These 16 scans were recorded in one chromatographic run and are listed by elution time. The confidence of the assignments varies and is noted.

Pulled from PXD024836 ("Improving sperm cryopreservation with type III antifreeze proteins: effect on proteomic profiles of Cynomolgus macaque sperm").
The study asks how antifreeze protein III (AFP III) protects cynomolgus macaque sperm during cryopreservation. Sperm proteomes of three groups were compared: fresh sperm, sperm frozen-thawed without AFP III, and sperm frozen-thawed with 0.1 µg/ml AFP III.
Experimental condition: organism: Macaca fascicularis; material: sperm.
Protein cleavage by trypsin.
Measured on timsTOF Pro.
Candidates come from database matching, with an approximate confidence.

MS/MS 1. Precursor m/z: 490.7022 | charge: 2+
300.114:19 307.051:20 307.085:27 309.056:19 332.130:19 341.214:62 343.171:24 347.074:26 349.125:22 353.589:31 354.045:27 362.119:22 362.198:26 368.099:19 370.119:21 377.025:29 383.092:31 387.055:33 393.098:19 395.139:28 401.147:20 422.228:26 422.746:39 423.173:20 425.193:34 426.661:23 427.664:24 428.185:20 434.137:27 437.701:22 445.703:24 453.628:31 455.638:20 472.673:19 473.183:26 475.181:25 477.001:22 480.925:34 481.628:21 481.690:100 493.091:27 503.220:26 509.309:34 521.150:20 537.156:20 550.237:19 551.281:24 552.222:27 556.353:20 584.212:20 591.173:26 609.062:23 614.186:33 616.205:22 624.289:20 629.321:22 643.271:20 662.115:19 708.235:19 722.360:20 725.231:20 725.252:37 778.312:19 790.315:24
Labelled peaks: no assignments
Call: unassigned

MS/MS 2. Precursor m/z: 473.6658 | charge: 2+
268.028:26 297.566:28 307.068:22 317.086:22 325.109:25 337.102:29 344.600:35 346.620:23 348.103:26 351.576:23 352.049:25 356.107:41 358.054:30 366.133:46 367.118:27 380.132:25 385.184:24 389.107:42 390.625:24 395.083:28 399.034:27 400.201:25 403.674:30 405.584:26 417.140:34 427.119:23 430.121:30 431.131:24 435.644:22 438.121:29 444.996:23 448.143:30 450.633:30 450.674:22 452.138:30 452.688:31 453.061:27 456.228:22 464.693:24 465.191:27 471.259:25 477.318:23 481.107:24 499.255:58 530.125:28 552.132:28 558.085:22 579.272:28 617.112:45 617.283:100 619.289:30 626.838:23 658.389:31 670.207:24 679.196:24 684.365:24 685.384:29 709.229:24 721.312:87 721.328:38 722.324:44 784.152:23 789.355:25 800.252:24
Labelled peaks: no assignments
Call: unassigned

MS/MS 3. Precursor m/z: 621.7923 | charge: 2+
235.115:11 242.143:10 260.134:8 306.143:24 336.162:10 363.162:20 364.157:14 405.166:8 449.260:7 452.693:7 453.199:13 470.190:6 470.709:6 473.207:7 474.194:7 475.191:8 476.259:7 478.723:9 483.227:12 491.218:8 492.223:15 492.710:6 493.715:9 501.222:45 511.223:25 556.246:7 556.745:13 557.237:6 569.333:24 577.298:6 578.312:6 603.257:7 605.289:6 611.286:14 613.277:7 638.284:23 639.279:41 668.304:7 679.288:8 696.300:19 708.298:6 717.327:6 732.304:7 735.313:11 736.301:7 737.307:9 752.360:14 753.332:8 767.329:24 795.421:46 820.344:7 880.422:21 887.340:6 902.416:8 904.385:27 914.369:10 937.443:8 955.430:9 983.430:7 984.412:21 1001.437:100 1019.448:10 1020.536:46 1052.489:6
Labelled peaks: no assignments
Call: none found

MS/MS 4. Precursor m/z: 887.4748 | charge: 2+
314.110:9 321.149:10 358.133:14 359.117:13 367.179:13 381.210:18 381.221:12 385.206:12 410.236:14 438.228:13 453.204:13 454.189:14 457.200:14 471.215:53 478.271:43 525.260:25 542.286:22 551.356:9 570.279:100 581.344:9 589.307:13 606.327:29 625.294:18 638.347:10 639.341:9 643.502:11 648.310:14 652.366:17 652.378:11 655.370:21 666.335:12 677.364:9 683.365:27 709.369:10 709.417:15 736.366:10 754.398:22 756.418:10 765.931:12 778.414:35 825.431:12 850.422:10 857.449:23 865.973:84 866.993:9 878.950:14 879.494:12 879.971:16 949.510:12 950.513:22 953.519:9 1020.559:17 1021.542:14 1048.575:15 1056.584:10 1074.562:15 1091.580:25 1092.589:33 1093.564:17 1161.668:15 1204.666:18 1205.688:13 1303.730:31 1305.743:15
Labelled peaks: no assignments
Call: unidentified

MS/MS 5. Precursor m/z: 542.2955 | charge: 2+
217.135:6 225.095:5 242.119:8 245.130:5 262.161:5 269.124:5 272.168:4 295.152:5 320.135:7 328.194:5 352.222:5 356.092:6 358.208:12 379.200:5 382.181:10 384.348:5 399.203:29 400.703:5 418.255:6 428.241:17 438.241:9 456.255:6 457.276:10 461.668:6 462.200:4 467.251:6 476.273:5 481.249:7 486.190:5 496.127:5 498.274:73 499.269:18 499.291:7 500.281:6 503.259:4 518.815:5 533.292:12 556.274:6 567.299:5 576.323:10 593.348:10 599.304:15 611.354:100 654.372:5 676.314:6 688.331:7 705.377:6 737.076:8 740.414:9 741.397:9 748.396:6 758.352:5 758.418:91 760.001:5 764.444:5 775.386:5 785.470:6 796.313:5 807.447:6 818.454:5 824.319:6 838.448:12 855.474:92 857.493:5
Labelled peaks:
y3 399.203
y4 498.274
y5 611.354
y6 758.418
y7 855.474
y7++ 428.241
y2-NH3 295.152
y3-NH3 382.181
y4-NH3 481.249
y5-H2O 593.348
y6-H2O 740.414
y6-NH3 741.397
y7-NH3 838.448
y8-NH3++ 476.273
precursor-H2O++ 533.292
internal-SH 225.095
internal-LPF 358.208
internal-PFIV 457.276
Call: DLPFIVSHR
Match probability: 0.95
Elemental formula: C50H78N14O13
Error: -10.0 ppm
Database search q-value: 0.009

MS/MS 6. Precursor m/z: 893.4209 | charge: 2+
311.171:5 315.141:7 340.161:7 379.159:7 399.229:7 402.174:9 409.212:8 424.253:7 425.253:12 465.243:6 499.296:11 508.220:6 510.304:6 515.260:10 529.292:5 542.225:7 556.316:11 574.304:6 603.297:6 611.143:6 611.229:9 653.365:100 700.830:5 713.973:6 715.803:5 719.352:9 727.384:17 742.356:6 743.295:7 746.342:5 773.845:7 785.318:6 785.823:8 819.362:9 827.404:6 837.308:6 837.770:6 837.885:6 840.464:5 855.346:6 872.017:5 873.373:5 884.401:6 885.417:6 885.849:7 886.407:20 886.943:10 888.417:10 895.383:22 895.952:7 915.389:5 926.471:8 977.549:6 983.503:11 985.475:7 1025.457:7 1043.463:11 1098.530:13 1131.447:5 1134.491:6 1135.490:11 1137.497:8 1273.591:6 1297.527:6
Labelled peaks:
y4 499.296
y5 556.316
y6 653.365
y8 926.471
y9 983.503
b3 402.174
b4 515.260
Call: LQC[+57.0215]ISSNGC[+57.0215]IPGPNLR
Match probability: 0.85
Elemental formula: C73H124N24O24S2
Error: -21.8 ppm
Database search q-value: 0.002

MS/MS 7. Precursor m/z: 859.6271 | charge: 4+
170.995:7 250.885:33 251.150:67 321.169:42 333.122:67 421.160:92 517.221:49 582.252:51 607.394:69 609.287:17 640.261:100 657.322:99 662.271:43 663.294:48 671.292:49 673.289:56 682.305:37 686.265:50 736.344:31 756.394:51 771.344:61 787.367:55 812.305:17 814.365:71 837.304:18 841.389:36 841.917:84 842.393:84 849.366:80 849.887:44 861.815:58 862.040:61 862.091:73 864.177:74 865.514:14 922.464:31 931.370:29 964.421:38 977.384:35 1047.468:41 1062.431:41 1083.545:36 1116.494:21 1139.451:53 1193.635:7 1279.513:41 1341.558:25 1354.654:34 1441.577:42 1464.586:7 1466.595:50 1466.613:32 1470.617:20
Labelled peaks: no assignments
Call: no peptide assigned

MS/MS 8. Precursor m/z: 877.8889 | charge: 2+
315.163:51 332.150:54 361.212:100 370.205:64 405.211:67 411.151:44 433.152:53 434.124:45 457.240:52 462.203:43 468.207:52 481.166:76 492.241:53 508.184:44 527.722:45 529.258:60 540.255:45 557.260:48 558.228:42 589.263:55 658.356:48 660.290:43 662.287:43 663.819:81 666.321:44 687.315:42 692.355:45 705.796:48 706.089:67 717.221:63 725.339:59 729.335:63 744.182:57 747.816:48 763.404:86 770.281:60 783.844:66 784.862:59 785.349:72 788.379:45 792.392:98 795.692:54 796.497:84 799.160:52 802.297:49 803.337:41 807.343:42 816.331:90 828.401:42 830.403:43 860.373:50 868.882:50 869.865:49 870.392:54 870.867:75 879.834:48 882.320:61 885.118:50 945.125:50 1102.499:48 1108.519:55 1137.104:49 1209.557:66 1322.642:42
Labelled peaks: no assignments
Call: no peptide assigned

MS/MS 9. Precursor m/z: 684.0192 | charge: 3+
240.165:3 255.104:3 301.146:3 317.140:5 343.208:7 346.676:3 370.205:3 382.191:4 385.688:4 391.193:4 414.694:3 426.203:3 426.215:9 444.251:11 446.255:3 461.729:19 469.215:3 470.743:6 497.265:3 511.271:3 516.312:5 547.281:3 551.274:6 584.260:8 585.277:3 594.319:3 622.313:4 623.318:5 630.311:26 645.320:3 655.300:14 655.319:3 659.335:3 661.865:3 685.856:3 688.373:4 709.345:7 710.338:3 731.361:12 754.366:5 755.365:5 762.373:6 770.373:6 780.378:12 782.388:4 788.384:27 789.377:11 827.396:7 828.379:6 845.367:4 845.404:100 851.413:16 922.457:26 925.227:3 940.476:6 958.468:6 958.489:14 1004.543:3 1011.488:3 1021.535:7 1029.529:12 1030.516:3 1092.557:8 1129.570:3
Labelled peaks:
y3 343.208
y4 444.251
y6 630.311
y7 731.361
y8 788.384
y9 845.404
y10 958.489
y11 1029.529
b6 551.274
b7 622.313
b8 709.345
b9 780.378
b10 851.413
b11 922.457
b12 1021.535
b13 1092.557
y8-H2O 770.373
y8-H2O++ 385.688
y9-H2O 827.396
y9-NH3 828.379
y9-NH3++ 414.694
y10-H2O 940.476
y10-H2O++ 470.743
b9-H2O 762.373
a3 240.165
a7 594.319
internal-ASAA 301.146
Call: PGLPGEASAAAVALGGTGETPAR
Match probability: 0.90
Elemental formula: C87H144N26O31
Error: -6.5 ppm

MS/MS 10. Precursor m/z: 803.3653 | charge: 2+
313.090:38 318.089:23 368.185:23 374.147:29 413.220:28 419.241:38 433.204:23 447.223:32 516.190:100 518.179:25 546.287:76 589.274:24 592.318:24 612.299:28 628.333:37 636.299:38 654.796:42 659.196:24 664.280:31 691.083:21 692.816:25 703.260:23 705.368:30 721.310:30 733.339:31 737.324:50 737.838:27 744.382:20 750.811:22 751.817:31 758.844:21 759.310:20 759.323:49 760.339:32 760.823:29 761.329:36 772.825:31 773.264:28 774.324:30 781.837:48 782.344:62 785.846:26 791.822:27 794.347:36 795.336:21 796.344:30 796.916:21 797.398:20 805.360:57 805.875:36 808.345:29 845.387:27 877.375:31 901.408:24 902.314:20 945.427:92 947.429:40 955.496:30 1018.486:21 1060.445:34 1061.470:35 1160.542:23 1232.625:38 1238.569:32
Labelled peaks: no assignments
Call: no peptide assigned

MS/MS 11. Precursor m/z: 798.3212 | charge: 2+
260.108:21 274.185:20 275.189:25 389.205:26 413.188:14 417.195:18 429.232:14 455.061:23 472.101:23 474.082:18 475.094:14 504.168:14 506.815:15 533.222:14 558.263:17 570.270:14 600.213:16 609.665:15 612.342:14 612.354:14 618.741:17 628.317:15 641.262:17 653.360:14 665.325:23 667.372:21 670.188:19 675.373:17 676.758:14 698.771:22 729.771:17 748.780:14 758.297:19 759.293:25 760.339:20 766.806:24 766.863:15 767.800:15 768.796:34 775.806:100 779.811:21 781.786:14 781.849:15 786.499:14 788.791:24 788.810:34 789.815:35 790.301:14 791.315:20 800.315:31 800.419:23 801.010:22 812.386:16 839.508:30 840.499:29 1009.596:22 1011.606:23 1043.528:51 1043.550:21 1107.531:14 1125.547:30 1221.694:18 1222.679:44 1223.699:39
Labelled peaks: no assignments
Call: not identified

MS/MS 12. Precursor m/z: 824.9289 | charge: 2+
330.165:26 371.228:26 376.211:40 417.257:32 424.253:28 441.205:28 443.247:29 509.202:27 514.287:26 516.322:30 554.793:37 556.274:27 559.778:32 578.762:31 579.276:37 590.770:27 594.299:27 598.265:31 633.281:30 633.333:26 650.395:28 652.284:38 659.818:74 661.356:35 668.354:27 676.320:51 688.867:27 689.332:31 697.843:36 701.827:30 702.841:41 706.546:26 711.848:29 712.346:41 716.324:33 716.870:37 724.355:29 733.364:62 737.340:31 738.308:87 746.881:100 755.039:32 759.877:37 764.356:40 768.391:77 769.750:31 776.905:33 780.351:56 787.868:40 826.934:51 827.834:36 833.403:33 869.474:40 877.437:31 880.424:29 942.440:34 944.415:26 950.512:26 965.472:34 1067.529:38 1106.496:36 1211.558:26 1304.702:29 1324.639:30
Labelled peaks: no assignments
Call: unidentified

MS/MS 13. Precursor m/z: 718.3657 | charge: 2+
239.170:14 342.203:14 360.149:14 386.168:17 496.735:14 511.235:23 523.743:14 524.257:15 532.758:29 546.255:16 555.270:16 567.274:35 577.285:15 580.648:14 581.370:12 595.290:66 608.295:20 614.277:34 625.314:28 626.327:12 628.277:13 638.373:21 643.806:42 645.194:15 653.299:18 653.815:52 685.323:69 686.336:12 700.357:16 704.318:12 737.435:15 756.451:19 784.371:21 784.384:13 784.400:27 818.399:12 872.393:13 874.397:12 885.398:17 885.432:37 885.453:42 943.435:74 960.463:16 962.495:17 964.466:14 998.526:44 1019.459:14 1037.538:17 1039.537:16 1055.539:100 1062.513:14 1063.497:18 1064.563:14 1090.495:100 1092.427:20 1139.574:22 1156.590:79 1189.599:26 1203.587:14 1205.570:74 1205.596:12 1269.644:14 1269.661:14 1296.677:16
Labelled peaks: no assignments
Call: no confident match

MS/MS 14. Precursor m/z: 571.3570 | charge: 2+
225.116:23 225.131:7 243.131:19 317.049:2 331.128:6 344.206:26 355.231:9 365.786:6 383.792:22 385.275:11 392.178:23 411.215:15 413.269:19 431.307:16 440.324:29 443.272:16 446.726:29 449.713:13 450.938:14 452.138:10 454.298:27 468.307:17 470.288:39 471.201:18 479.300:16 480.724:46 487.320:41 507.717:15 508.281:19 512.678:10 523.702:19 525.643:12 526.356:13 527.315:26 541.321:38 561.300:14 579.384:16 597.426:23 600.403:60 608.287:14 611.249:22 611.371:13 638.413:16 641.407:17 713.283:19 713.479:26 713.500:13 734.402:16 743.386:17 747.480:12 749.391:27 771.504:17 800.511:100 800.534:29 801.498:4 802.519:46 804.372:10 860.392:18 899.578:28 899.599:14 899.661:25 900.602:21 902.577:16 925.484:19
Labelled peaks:
y4 487.320
y5 600.403
y6 713.500
y7 800.534
y8 899.599
b2 243.131
Call: ELVSLIQVLK
Match probability: 0.85
Elemental formula: C53H96N12O15
Error: -10.8 ppm
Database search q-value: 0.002

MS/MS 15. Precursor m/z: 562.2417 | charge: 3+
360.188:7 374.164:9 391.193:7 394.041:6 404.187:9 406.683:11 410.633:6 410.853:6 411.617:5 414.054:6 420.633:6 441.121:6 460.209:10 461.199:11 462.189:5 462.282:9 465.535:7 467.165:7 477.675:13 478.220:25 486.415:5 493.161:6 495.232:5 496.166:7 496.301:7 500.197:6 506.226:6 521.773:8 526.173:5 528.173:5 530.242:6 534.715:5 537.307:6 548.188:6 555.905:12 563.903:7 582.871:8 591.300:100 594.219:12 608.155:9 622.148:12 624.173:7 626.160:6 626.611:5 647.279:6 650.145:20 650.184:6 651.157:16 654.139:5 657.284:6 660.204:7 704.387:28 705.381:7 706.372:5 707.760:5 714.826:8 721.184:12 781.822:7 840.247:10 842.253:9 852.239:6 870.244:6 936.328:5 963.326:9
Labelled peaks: no assignments
Call: unidentified

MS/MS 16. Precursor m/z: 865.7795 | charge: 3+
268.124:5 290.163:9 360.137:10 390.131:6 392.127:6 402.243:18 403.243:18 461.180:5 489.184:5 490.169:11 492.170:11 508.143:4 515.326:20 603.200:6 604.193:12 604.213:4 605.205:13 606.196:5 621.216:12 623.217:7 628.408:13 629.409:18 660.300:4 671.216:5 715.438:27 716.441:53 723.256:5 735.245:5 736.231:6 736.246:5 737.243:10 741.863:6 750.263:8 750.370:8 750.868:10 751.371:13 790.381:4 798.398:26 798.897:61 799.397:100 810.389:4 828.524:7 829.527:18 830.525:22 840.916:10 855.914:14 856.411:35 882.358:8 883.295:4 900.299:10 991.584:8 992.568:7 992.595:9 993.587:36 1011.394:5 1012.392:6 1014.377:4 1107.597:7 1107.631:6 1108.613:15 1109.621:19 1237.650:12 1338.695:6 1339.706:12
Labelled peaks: no assignments
Call: unidentified